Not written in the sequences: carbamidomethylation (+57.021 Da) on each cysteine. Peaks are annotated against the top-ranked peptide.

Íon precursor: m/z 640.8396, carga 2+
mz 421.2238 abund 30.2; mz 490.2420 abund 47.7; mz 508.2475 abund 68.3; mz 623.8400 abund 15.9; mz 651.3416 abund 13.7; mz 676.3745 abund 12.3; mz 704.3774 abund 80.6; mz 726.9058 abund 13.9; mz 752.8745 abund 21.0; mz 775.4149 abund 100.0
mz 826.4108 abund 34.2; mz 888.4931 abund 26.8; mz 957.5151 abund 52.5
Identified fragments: b8 775.4149; b7 704.3774; b5 508.2475; b10-H2O 957.5151; b5-H2O 490.2420; b4 421.2238; b9 888.4931; y6 676.3745
Sequence: (fo)-HVVGSPVAISWT
Posterior probability: 90%
Close rivals: none found
Mods: formylation on the N-terminus; Elemental formula: C59H89N15O17; Bonds covered: 6 of 11; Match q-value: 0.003

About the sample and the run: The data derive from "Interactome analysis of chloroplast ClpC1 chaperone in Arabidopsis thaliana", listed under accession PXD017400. Sampled organism(s): Arabidopsis thaliana. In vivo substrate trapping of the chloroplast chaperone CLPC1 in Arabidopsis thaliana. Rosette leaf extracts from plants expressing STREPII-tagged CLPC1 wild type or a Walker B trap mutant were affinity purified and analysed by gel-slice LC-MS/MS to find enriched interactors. Sample conditions: material: rosette leaf, StrepTactin affinity eluate. Digest: trypsin. Acquisition instrument: Q Exactive.